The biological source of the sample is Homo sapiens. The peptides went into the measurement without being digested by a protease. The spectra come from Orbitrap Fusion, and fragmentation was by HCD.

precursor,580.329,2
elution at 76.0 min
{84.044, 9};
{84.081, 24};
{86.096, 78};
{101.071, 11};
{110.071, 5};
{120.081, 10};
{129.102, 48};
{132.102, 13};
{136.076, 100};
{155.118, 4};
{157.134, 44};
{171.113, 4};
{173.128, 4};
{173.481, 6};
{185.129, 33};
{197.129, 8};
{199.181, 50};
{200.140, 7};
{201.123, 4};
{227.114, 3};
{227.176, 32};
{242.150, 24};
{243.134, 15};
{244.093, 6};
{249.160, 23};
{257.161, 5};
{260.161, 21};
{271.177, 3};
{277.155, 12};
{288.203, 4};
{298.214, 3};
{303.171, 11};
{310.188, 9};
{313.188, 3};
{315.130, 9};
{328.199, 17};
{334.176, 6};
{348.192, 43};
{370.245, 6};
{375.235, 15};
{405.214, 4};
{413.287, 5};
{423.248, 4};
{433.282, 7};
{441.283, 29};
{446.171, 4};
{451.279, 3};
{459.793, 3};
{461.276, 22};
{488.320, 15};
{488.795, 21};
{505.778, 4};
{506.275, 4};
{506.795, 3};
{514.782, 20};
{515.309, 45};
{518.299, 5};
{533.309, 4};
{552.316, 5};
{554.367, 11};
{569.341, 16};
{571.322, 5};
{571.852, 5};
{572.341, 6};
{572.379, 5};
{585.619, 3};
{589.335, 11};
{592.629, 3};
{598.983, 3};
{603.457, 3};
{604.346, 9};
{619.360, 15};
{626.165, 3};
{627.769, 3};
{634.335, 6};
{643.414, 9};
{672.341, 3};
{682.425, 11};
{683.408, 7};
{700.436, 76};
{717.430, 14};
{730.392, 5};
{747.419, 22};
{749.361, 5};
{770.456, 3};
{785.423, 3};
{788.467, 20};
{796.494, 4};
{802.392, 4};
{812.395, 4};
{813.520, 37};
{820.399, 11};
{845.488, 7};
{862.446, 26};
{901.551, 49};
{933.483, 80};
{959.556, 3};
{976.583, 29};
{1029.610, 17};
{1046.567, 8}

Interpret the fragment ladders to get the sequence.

Precursor m/z 580.329, charge 2+, neutral mass 1158.643 Da.

The y ladder begins at 19.018 (water plus a proton) and is read from the C-terminus:
y1 132.102: +113.084 = L/I
y2 288.203: +156.101 = R
y3 375.235: +87.032 = S
y4 488.320: +113.085 = L/I
y5 619.360: +131.040 = M
y6 747.419: +128.059 = Q
y7 862.446: +115.027 = D
y8 933.483: +71.037 = A
y9 1046.567: +113.084 = L/I
MH+ - last y ion: 113.08 = L/I

b series (read from the N-terminus; start 1.007, a proton):
b2 227.176: +226.169 = tentatively L/I + L/I
b3 298.214: +71.038 = A
b ion 672.341: +374.127 = an unassigned stretch
b ion 785.423: +113.082 = L/I
From the final b ion to the full peptide (MH+, water subtracted): 356.22 = an unassigned stretch

Spectrum assigned to LLADQMISRI (calc. 1158.643 Da). Note that the steps do not separate L from I.

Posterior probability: 99%
Marked peaks:
- y1, 132.10
- y2, 288.20
- y3, 375.24
- y4, 488.32
- y5, 619.36
- y5(2+), 310.19
- y6, 747.42
- y7, 862.45
- y8, 933.48
- y9, 1046.57
- b2, 227.18
- b3, 298.21
- b6, 672.34
- b7, 785.42
- b9(2+), 514.78
- y2-17, 271.18
- y6-17, 730.39
- b9-18(2+), 505.78
- a2, 199.18
- p-18(2+), 571.32
- internal ADQ, 315.13
- internal ADQM, 446.17
- Imm-Q-17, 84.04
- Imm-L/I, 86.10
- Imm-Q, 101.07
- b9-18(2+) iso1, 506.28
Probable second peptide in the scan: ALYLGAKAIQL/2 at m/z 580.86, with b2 185.13, y2 260.16, b3 348.19, b4 461.28, b5 518.30, y5 572.38, b6 589.34, y6 643.41, y7 700.44, b7 717.43, b8 788.47, y8 813.52, b9 901.55, y9 976.58, b10 1029.61